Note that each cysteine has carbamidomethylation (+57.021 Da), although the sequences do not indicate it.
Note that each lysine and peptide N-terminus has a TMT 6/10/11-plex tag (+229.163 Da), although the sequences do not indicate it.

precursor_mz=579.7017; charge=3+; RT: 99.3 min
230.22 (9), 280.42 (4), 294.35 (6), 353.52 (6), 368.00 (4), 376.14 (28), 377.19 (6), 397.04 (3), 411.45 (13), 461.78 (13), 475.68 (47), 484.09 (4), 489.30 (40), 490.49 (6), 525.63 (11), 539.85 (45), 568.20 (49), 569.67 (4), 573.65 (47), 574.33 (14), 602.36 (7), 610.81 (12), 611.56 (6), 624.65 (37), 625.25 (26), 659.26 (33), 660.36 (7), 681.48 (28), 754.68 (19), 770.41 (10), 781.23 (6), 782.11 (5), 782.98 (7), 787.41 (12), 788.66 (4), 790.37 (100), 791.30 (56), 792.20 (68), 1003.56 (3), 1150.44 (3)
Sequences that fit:
1. KFSEQGLLK, probability 0.99
Modifications: only the fixed ones; Chemical formula: C72[13C]12H140N15[15N]3O20; Monoisotopic mass: 1736.0805 Da; Error: +1.6 ppm; Explained intensity: 53%; Source protein: Receptor-type tyrosine-protein phosphatase zeta (Ptprz1, B9EKR1); Position in protein: 1275-1283; Neutral mass: 1736.083 Da
Identified fragments: b1²⁺ at 294.35, y1 at 376.14, y1 iso1 at 377.19, b3²⁺ at 411.45, b4²⁺ at 475.68, y2 at 489.30, y2 iso1 at 490.49, b5²⁺ at 539.85, b6²⁺ at 568.20, precursor-H2O³⁺ at 573.65, y3 at 602.36, b7²⁺ at 624.65, y4 at 659.26, y4 iso1 at 660.36, b8²⁺ at 681.48, y5-NH3 at 770.41, y5 at 787.41, y7 at 1003.56, y8 at 1150.44

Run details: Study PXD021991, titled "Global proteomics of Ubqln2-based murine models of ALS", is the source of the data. The study's record names Homo sapiens and Mus musculus. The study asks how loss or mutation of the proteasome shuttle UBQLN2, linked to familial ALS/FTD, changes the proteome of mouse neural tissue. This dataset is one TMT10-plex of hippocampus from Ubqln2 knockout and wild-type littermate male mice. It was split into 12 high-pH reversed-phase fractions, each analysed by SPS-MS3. Sample details: material: hippocampus; tmt channels: Ubqln2 knockout and wild type littermates mixed; method: TMT10-plex SPS-MS3, Orbitrap Fusion; fraction: 7. Digest: trypsin. The fragments were produced by CID. MS2 resolution: low (0.5 m/z tolerance).